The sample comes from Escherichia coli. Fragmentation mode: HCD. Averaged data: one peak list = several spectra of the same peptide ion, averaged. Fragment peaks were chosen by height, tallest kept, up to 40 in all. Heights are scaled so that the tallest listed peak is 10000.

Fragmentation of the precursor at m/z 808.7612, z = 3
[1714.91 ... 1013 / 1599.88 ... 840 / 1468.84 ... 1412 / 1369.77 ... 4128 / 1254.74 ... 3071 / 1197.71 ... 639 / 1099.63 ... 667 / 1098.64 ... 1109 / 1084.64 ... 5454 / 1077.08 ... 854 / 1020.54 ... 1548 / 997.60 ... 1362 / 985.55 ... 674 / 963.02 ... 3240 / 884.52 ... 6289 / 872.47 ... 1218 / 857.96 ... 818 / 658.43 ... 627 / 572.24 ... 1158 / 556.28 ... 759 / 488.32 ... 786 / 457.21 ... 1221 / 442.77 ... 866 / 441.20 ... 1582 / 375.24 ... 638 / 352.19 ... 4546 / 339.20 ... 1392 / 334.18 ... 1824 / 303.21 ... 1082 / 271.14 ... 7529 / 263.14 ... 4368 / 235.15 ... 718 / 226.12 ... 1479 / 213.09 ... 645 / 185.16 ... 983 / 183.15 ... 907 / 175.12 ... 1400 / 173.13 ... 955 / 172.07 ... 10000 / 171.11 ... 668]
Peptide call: GN(+0.98)VIDPLDMVDGISLPELLEKR - 99%
Modified residues: deamidation on N2; Calculated monoisotopic mass: 2423.2618 Da; Bonds covered: 15 of 21; Protein: Valine--tRNA ligase (valS, P07118)
Marked peaks:
internal GI: 171.11
y1: 175.12
internal DP: 213.09
y2: 303.21
internal DPLD: 441.20
y7^2: 442.77
internal PLDM: 457.21
internal PLDMV: 556.28
y5: 658.43
y15^2: 857.96
y7: 884.52
y17^2: 963.02
y8: 997.60
y18^2: 1020.54
y19^2: 1077.08
y9: 1084.64
y10: 1197.71
y11: 1254.74
y12: 1369.77
y13: 1468.84
y14: 1599.88
y15: 1714.91